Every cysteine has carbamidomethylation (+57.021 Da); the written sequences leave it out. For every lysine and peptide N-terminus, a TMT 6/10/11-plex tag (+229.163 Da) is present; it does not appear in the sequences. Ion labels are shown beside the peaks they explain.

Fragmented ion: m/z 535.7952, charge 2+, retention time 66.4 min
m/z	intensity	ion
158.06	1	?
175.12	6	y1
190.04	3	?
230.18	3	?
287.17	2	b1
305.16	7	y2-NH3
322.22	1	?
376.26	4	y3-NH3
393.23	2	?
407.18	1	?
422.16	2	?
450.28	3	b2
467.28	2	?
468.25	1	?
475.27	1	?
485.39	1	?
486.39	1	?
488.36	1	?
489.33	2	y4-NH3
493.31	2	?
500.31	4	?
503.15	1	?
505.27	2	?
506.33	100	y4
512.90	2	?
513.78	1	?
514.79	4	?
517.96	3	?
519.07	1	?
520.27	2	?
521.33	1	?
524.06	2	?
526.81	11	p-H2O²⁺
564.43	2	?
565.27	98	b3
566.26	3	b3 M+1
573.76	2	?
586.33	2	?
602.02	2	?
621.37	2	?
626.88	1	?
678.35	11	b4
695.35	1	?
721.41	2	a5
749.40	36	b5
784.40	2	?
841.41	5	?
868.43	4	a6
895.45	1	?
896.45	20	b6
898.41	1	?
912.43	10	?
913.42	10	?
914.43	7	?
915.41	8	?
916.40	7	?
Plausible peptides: {"GYDLAFR": "99%"}
Molecular formula: C47[13C]4H76N11[15N]O13; Calculated monoisotopic mass: 1069.5759 Da; Explained intensity: 74%; Bonds covered: 6 of 6; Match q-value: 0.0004; Source protein: Headcase protein homolog (HECA, Q9UBI9); Protein positions: 168-174; Organism: Homo sapiens; Neutral mass: 1069.576 Da; Order not fixed by the main ion series: none

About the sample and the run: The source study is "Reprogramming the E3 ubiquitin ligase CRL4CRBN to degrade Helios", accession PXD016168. In terms of species, the sample is from Homo sapiens. Enzymatic digestion was performed using trypsin. The instrument in this experiment was Orbitrap Fusion Lumos; ions were fragmented by CID. The fragment scans are low resolution (about ±0.5 m/z).